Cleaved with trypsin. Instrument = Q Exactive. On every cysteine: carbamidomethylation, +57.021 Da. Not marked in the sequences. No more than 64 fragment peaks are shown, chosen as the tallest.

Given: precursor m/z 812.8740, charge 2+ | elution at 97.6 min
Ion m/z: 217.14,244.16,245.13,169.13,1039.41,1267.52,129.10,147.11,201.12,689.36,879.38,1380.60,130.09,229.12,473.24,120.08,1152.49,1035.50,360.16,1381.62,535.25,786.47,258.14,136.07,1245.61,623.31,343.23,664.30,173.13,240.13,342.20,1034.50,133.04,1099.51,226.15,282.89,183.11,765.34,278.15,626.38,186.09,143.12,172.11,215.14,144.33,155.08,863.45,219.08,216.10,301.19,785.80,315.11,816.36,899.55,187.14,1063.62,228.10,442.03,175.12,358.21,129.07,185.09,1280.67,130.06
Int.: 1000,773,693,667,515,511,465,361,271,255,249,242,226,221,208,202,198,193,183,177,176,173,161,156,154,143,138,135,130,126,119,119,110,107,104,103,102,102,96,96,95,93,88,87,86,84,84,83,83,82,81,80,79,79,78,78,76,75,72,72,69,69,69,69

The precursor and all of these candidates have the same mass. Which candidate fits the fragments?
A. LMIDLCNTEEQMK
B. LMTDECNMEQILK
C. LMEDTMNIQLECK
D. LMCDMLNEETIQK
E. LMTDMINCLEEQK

Option A. Matched b and y ions by option: 13 for A, 4 for B, 4 for C, 3 for D and 3 for E.

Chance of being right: 0.99
Ions assigned: 129.10 [y(1)-H2O], 130.09 [y(1)-NH3], 133.04 [immonium C(cam)], 147.11 [y(1)], 217.14 [a(2)], 245.13 [b(2)], 278.15 [y(2)], 342.20 [internal IDL], 358.21 [b(3)], 360.16 [internal MID], 473.24 [b(4)], 535.25 [y(4)], 664.30 [y(5)], 765.34 [y(6)], 879.38 [y(7)], 1039.41 [y(8)], 1152.49 [y(9)], 1267.52 [y(10)], 1380.60 [y(11)]